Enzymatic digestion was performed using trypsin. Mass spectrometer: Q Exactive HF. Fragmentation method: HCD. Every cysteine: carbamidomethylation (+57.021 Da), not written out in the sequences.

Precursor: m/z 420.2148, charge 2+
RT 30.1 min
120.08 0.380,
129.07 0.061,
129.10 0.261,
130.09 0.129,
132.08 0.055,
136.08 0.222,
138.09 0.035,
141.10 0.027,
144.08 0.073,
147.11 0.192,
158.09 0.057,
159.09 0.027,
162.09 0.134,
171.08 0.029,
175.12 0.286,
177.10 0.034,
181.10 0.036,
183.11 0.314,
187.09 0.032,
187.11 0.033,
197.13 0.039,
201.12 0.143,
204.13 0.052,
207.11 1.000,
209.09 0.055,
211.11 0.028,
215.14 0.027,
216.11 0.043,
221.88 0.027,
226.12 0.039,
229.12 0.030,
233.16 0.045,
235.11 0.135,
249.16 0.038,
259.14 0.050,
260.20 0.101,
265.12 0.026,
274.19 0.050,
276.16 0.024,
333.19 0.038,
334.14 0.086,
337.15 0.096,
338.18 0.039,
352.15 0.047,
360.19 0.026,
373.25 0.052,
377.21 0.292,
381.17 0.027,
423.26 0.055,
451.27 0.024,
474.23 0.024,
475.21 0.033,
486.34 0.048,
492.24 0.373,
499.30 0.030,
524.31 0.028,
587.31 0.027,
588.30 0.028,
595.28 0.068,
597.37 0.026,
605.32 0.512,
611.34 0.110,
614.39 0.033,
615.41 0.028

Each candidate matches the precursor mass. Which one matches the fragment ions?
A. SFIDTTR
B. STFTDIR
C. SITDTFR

A - SFIDTTR. Matched b and y ions per candidate: 6 for A, 1 for B and 2 for C.

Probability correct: 0.99
Peak labels:
ion	m/z
F immonium	120.08
y(1)-NH3	158.09
y(1)	175.12
int. ID-CO	201.12
a(2)	207.11
int. ID	229.12
b(2)	235.11
y(2)-NH3	259.14
y(2)	276.16
y(3)-NH3	360.19
y(3)	377.21
y(4)-H2O	474.23
y(4)-NH3	475.21
y(4)	492.24
y(5)-H2O	587.31
y(5)	605.32